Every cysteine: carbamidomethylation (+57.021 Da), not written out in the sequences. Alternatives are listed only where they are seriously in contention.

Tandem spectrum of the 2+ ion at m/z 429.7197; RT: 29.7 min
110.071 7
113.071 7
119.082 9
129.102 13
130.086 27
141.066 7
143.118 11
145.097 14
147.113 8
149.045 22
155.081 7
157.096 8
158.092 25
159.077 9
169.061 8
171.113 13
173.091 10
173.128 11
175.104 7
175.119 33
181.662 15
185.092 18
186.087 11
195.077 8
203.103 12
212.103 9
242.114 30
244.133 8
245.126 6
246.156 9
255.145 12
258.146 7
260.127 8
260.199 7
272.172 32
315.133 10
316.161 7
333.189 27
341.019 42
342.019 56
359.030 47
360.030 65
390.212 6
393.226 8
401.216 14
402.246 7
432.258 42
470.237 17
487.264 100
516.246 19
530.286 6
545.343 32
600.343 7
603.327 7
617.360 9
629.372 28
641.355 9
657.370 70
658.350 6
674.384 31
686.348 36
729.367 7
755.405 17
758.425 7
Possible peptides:
1. ATGIDEPR | confident, 99%
Mods: none; Formula: C35H59N11O14; Calculated mass: 857.4243 Da; Mass error: +0.6 ppm; Share of listed intensity explained: 18%; Source protein: Conserved protein (Rv0862c, O53874); Organism: Mycobacterium tuberculosis; Measured neutral mass: 857.425 Da; Order not fixed by the main ion series: A1-T2, G3-I4
Assigned peaks:
a2: 145.097
b2-H2O: 155.081
y1-NH3: 158.092
b2: 173.091
y1: 175.119
b3-H2O: 212.103
y2-NH3: 255.145
y2: 272.172
y3: 401.216
y4: 516.246
y6: 686.348
Further peaks fit a co-eluting peptide: TTGLPSQR [z=2] - b2 203.103, b3 260.127, y3 390.212, y4 487.264, y5 600.343, y6 657.370

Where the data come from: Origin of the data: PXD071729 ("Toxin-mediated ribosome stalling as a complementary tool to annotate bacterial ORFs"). Species: Mycobacterium tuberculosis H37Rv. The protease here was trypsin. Mass spectrometer: Orbitrap Eclipse.